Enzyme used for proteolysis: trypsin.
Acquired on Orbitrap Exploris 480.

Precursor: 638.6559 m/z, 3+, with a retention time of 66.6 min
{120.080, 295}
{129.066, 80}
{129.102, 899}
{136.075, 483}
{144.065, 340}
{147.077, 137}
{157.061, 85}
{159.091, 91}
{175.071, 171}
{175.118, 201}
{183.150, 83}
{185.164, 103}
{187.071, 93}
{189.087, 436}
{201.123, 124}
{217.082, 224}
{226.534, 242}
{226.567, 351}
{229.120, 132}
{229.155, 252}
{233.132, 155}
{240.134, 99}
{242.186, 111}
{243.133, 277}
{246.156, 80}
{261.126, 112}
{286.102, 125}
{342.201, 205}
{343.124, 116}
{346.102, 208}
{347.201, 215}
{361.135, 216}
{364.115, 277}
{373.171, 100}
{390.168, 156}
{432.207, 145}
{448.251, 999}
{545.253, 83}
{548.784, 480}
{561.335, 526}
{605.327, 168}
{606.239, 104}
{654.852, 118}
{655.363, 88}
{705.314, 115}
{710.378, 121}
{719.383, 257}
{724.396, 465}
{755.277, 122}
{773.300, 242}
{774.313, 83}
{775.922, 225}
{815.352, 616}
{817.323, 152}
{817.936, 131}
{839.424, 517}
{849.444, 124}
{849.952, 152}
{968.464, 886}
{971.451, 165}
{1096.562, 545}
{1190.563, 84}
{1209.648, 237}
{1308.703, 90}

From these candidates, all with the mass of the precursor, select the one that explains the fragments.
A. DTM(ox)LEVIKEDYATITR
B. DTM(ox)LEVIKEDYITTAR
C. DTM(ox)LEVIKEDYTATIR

B, namely DTM(ox)LEVIKEDYITTAR.

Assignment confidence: very strong
Ion assignments:
448.251 y4+
968.464 y8+
1096.562 y9+
561.335 y5+
839.424 y7+
136.075 imm(Y)
548.784 y9++
724.396 y6+
189.087 a2+
243.133 LE internal
364.115 b3+
719.383 y12++
1209.648 y10+
775.922 y13++
217.082 b2+
347.201 y3+
346.102 b3-H2O+
342.201 LEV internal
175.118 y1+
605.327 y10++
390.168 M(ox)LE internal
233.132 M(ox)L-CO internal
849.952 y14++ isotope
229.120 EV internal
849.444 y14++
201.123 EV-CO internal
710.378 y12-H2O++
654.852 y11++
705.314 b6+
261.126 M(ox)L internal
242.186 IK internal
606.239 b5+
373.171 KED internal
1308.703 y11+
1190.563 b10+
246.156 y2+